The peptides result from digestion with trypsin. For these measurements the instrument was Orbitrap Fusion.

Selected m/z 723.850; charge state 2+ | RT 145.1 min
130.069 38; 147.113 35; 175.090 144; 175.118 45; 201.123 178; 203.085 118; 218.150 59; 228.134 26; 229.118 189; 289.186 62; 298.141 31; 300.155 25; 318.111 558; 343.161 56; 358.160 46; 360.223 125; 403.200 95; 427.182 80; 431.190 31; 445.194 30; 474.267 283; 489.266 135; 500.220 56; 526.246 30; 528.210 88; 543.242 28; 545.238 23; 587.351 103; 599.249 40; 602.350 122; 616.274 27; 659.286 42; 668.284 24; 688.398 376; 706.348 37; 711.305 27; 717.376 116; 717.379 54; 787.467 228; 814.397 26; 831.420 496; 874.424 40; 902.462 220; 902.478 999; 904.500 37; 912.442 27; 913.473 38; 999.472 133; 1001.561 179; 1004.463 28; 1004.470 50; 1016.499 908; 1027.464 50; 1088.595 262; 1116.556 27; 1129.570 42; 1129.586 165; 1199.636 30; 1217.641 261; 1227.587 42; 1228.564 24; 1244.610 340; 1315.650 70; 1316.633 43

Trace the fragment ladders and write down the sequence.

At charge 2+, a precursor m/z of 723.850 gives a neutral mass of 1445.685 Da.

y series, C-terminal residue first, counted from water plus a proton (19.018):
y1 147.113: +128.095 = K
y2 218.150: +71.037 = A
y3 289.186: +71.036 = A
y4 360.223: +71.037 = A
y5 489.266: +129.043 = E
y6 602.350: +113.084 = L/I
y7 717.379: +115.029 = D
y8 831.420: +114.041 = N
y9 902.462: +71.042 = A
y10 1016.499: +114.037 = N
y11 1129.586: +113.087 = L/I
y12 1244.610: +115.024 = D
y13 1315.650: +71.040 = A
Subtract the last y ion from the whole peptide (MH+): 131.04 = M

The b-ion series, read from the N-terminus, with a start of 1.007 (one proton):
b2 203.085: +202.078 = a gap (could be A + M, or D + S, or T + T, in either order)
b3 318.111: +115.026 = D
b5 545.238: +227.127 = a gap (could be A + R, or L/I + N, or Q + V, in either order)
b6 616.274: +71.036 = A

Peptide matched to the spectrum: MADLNANDIEAAAK, computed mass 1445.682 Da. Caveat: nothing in these steps tells L from I.

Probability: 0.99
Ion assignments:
ion	m/z
y(1)	147.113
a(2)	175.090
y(2)-NH3	201.123
b(2)	203.085
y(2)	218.150
internal-LN	228.134
internal-DL	229.118
y(3)	289.186
internal-ADL	300.155
b(3)	318.111
internal-DLN	343.161
internal-DIE	358.160
y(4)	360.223
y(5)	489.266
b(5)-NH3	528.210
b(5)	545.238
b(6)-NH3	599.249
y(6)	602.350
b(6)	616.274
y(7)	717.379
y(8)-NH3	814.397
y(8)	831.420
y(9)	902.462
y(10)-NH3	999.472
y(10)	1016.499
y(11)	1129.586
y(12)-NH3	1227.587
y(12)	1244.610
y(13)	1315.650